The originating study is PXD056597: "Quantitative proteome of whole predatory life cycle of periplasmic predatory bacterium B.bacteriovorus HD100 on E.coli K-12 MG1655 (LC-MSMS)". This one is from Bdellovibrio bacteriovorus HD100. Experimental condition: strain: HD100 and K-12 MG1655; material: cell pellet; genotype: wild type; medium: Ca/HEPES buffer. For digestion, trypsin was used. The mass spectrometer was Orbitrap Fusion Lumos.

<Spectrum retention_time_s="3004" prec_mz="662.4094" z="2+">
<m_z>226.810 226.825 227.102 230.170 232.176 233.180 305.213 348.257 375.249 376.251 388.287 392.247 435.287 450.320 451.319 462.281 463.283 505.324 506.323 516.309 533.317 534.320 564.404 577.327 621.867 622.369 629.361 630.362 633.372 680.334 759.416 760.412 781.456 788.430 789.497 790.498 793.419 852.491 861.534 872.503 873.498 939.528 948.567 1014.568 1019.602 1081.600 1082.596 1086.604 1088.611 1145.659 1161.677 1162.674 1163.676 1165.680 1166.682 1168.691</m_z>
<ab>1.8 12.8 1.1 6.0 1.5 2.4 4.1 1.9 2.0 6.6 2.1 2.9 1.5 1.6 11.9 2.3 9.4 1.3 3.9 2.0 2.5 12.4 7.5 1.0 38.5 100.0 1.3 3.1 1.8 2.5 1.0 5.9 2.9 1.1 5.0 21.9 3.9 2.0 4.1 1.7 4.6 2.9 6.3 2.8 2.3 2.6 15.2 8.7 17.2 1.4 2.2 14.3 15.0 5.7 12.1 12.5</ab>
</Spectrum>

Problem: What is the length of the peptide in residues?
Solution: Residues: 7.

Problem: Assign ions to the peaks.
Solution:
451.319 → y(1)
564.404 → y(2)
790.498 → y(4)
861.534 → y(5)
948.567 → y(6)
376.251 → b(1)
463.283 → b(2)
534.320 → b(3)
760.412 → b(5)
873.498 → b(6)
516.309 → b(3)-H2O
348.257 → a(1)
435.287 → a(2)
506.323 → a(3)
305.213 → tag ion

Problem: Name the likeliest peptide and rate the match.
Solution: [TMTpro]-ASAPELK[TMTpro] (98%)

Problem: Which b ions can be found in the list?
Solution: b1, b2, b3, b5 and b6.

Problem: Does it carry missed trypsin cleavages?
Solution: The peptide contains none.

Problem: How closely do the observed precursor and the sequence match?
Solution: The computed m/z is 662.4100; the error is therefore -0.9 ppm.